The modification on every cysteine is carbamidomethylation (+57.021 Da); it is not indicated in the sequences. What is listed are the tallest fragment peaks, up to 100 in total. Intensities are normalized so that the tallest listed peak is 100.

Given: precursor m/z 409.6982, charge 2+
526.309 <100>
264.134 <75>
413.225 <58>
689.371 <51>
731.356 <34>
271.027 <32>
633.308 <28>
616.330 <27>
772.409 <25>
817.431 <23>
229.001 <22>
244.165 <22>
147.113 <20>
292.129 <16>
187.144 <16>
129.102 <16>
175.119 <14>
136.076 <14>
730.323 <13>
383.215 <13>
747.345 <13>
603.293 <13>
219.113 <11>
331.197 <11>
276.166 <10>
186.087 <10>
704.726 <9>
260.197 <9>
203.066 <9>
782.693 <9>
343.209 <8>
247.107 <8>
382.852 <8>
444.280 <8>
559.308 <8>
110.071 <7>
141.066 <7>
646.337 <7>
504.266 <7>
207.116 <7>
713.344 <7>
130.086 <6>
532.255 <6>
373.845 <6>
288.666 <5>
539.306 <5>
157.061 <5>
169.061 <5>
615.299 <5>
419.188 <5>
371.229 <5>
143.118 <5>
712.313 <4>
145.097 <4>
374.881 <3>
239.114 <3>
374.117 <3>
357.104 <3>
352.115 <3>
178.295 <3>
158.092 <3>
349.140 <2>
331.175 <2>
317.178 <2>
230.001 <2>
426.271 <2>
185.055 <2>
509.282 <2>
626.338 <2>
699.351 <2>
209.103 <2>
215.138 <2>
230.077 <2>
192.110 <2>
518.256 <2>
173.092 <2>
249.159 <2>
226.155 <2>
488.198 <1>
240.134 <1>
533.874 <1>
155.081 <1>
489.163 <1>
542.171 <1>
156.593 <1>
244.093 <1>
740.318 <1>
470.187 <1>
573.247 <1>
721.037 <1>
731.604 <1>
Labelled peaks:
- y1, 147.113
- y2, 244.165
- y3, 331.197
- y4, 444.280
- y5, 559.308
- y6, 616.330
- y7, 731.356
- b2, 203.066
- b5, 488.198
- y1-H2O, 129.102
- y1-NH3, 130.086
- y2-H2O, 226.155
- y4-H2O, 426.271
- y7-H2O, 713.344
- b2-H2O, 185.055
- b4-H2O, 357.104
- b5-H2O, 470.187
Sequences that fit: {"SN(+0.98)GDLSPK": "99%"}
Formula: C33H55N9O15; Error: +0.1 ppm; Bonds covered: 7 of 7; Taxon: Homo sapiens; Order taken from the database: none

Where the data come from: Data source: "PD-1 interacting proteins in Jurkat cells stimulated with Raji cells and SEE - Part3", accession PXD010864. The biological source of the sample is Homo sapiens. Sample details: strain: Jurkat T cells with Raji B cells; material: cell lysate; extract: Strep-Tactin affinity purification of PD-1 complexes. Digestion protease: trypsin. Analysis was carried out on Orbitrap Fusion Lumos. Where isotope peaks gave a fragment's charge, it was converted to its singly charged m/z.